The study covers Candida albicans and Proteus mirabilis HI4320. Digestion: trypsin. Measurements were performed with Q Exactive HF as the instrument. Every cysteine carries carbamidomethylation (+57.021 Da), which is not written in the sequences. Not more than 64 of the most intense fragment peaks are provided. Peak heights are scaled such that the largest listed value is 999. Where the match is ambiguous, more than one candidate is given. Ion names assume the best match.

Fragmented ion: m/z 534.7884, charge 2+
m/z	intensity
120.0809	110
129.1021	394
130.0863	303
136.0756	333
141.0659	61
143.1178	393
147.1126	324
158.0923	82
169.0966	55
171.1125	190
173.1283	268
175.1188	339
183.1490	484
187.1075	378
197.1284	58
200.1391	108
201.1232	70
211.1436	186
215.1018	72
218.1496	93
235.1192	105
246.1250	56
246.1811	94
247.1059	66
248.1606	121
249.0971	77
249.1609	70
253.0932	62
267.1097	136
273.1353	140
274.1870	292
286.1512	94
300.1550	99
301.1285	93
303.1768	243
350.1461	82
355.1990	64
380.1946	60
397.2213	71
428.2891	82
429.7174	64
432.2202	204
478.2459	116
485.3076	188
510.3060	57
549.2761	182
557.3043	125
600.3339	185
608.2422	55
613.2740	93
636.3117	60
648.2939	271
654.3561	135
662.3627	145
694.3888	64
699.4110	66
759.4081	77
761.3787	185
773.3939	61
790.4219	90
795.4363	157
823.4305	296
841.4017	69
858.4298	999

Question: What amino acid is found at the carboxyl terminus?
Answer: Arginine (R)

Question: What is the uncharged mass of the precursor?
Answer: From (m/z − 1.00728) × 2 we get 1067.562 Da.

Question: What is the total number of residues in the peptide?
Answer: A total of 9 residues.

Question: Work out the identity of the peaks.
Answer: y1-NH3 (158.0923), y1 (175.1188), a2 (183.1490), b2 (211.1436), y2-NH3 (286.1512), y2 (303.1768), y7(2+) (429.7174), y3 (432.2202), y8(2+) (478.2459), y5 (648.2939), y6 (761.3787), y7-NH3 (841.4017), y7 (858.4298)

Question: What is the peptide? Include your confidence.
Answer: LPPLTDEQR (very strong)

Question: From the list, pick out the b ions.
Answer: b2.

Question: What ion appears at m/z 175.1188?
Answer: For m/z 175.1188, the assignment is y1: the last residue (R), charge 1+.

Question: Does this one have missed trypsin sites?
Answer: No missed sites.

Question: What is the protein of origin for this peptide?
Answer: Cysteine desulfuration protein (sufE, B4EX46, Proteus mirabilis), residues 36 to 44.